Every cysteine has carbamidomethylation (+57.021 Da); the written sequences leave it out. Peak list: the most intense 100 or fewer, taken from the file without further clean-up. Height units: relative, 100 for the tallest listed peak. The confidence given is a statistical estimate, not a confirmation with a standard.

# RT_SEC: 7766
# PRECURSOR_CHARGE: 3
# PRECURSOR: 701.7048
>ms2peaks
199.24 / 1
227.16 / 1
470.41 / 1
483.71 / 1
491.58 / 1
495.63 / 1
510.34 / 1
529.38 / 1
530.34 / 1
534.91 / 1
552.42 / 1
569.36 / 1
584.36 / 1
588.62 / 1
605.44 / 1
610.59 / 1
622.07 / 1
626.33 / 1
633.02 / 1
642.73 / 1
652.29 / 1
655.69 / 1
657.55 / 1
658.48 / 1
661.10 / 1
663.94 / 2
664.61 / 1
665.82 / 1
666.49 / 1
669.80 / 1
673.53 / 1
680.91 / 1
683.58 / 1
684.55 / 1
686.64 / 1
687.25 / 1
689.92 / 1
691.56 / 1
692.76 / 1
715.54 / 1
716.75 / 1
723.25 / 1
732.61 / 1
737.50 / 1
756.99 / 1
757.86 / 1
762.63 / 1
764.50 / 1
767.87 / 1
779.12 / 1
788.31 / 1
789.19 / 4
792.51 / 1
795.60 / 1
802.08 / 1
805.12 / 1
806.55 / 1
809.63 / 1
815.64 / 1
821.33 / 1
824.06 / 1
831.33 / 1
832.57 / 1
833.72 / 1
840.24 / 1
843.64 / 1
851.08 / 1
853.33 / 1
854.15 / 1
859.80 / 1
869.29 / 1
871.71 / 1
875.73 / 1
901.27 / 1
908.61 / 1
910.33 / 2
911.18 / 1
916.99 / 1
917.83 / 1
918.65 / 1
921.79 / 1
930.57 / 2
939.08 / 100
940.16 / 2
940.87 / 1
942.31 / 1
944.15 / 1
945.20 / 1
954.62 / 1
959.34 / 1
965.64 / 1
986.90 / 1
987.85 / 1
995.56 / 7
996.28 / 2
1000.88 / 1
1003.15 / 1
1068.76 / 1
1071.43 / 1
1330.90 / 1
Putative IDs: {"IIGNEFVYVFDDEASK[Label:13C(6)15N(2)]LK[Label:13C(6)15N(2)]": 0.90}
PTMs: a heavy SILAC label on K16 and a heavy SILAC label on K18
Elemental formula: C85[13C]12H147N17[15N]4O30
Organism: Staphylococcus aureus
Residues the ladder does not order: G3-E5, F6-K18
Annotated peaks: 789.19 is y13²⁺; 939.08 is y16²⁺; 995.56 is y17²⁺

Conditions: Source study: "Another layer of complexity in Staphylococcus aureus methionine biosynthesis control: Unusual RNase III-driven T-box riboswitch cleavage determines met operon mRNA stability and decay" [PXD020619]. Organism(s): Staphylococcus aureus subsp. aureus str. Newman. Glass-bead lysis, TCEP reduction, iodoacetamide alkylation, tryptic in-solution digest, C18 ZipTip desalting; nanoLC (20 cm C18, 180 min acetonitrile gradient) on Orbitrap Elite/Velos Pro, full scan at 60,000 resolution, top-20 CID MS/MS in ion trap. The sample was digested using trypsin. The method of fragmentation was CID. MS2 resolution: low (0.5 m/z tolerance).